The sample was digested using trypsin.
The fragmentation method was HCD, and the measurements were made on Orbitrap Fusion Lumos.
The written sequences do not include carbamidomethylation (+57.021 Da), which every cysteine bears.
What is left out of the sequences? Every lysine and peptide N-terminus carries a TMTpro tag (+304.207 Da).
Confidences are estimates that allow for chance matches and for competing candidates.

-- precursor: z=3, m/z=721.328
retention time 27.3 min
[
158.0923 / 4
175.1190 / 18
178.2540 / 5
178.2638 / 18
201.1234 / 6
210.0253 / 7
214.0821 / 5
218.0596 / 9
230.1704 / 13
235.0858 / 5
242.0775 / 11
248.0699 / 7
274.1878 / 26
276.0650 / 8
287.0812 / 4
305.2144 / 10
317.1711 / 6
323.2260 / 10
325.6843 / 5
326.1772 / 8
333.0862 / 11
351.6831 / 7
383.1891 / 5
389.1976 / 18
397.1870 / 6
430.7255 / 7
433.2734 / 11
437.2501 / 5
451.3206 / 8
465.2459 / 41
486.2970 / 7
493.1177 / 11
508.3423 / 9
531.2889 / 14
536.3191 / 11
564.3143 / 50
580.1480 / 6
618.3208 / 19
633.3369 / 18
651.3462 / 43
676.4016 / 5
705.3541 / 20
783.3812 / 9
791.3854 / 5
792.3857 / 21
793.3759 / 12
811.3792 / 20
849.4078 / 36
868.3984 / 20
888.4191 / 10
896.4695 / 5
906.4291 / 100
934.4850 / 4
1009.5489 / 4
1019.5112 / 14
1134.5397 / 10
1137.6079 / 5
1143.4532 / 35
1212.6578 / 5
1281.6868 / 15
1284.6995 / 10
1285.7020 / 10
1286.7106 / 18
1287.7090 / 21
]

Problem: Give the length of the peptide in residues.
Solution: Length: 18 residues.

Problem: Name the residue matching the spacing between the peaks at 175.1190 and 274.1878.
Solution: Delta = 99.0688; match: valine (V) (residue mass 99.0684).

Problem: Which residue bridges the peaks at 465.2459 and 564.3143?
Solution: The step is 99.0684; valine (V) has residue mass 99.0684 and matches it.

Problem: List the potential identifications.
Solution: CVSCGCDLGGSSSGAEVR
Match confidence: 99%

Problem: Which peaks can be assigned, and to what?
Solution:
175.1190,y(1)
274.1878,y(2)
531.2889,y(5)
618.3208,y(6)
705.3541,y(7)
792.3857,y(8)
849.4078,y(9)
906.4291,y(10)
1019.5112,y(11)
1134.5397,y(12)
465.2459,b(1)
564.3143,b(2)
651.3462,b(3)
811.3792,b(4)
868.3984,b(5)
1143.4532,b(7)
158.0923,y(1)-NH3
888.4191,y(10)-H2O
633.3369,b(3)-H2O
437.2501,a(1)
536.3191,a(2)
783.3812,a(4)
218.0596,int CG
248.0699,int SC
276.0650,int CD
333.0862,int GCD
493.1177,int CGCD
305.2144,cleaved tag

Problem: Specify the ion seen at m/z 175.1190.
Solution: m/z: 175.1190 | Ion: y(1) | Description: the last residue (R), charge 1+